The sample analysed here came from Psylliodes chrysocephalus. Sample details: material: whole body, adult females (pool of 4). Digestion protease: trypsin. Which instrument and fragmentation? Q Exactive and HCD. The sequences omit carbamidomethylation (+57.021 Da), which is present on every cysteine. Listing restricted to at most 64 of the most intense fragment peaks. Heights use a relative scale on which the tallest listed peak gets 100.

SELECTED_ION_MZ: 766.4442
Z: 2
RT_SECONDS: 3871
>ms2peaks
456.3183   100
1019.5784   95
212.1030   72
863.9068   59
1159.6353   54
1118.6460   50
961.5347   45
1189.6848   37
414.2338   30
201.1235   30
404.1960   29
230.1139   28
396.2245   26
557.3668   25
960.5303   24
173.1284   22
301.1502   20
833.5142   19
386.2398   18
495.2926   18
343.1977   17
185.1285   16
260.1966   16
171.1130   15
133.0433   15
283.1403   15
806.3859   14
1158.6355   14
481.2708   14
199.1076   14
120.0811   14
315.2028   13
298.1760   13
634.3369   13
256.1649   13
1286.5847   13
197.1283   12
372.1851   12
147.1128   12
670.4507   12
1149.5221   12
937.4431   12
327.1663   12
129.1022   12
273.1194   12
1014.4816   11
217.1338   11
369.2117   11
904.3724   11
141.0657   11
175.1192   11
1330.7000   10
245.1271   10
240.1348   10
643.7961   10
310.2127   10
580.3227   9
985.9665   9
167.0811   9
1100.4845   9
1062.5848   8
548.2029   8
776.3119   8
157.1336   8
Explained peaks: 147.1128 y1+ +K | 260.1966 y2+ +L | 456.3183 y4+ +PV | 557.3668 y5+ +T | 670.4507 y6+ +L | 833.5142 y7+ +Y | 1019.5784 y9+ +GE | 1118.6460 y10+ +V | 1189.6848 y11+ +A | 230.1139 b3+ +GTA | 343.1977 b4+ +L | 414.2338 b5+ +A | 129.1022 y1-H2O+ | 141.0657 b2-H2O+ | 212.1030 b3-H2O+ | 396.2245 b5-H2O+ | 495.2926 b6-H2O+ | 315.2028 a4+ | 386.2398 a5+ | 157.1336 internal AL-CO | 171.1130 internal AV | 185.1285 internal AL | 197.1283 internal PV | 199.1076 internal TP | 256.1649 internal ALA | 298.1760 internal TPV | 310.2127 internal PVL
Suggested sequence: GTALAVGEYLTPVLK (prob. 99%)
Chemical formula: C71H118N16O21; Calculated monoisotopic mass: 1530.8657 Da; Precursor mass error: +5.3 ppm; Matched intensity: 54%; Cleavages seen: 10 of 14; From protein: Ubiquitin-like-conjugating enzyme ATG3 (PSYICH_LOCUS5057, A0A9P0CQQ3); Residues: 10-24; Neutral mass: 1530.874 Da; Stretches of unproven order: G1-A3, G7-E8, P12-V13